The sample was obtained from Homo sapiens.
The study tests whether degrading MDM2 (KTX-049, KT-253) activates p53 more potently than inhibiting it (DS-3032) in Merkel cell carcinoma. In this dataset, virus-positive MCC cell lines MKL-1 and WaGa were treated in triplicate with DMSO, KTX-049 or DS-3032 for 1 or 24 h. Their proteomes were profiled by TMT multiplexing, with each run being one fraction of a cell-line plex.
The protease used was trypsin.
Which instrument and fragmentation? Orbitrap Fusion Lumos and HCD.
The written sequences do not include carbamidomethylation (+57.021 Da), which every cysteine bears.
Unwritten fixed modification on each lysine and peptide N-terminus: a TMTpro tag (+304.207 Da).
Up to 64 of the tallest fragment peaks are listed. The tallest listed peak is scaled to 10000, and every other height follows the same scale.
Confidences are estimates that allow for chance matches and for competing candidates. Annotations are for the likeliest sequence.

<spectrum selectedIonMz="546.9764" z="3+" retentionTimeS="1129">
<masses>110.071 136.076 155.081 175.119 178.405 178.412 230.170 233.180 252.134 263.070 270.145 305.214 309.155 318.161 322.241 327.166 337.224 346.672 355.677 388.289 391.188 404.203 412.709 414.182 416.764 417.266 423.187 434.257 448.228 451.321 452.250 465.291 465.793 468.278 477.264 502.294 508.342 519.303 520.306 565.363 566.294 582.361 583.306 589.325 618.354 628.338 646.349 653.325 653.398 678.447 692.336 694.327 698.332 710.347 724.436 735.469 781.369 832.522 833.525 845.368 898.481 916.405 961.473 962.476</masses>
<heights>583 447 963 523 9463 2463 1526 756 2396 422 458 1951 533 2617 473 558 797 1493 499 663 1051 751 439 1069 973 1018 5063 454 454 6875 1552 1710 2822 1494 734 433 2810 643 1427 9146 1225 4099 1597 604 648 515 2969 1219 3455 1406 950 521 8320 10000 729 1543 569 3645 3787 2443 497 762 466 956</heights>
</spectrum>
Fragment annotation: y1 +K at 451.321 | y2 +G at 508.342 | y3 +G at 565.363 | y4 +L at 678.447 | y5 +G at 735.469 | y6 +P at 832.522 | y6++ at 416.764 | y7++ +P at 465.291 | b1 +M(+15.99) at 452.250 | b2 +N at 566.294 | b3 +S at 653.325 | b4 +G at 710.347 | b7 +PPG at 961.473 | b2-CH4SO at 502.294 | b3-CH4SO at 589.325 | b4-CH4SO at 646.349 | b4-H2O at 692.336 | internal GPP at 252.134 | internal GPPG at 309.155 | intact tag at 305.214 | y6++ isotope at 417.266 | y6 isotope at 833.525
Leading candidate: M(+15.99)NSGPPGLGGK
Posterior probability: 0.99
Molecular formula: C58[13C]14H121N15[15N]4O21S
Calculated mass: 1637.9056 Da
Mass error: +1.1 ppm
Explained intensity: 46%
Backbone bonds with an ion: 10 of 10
Source protein: Ribosome biogenesis regulatory protein homolog (RRS1, Q15050)
Position in protein: 342-352
Organism: Homo sapiens
Observed mass: 1637.907 Da
Order taken from the database: none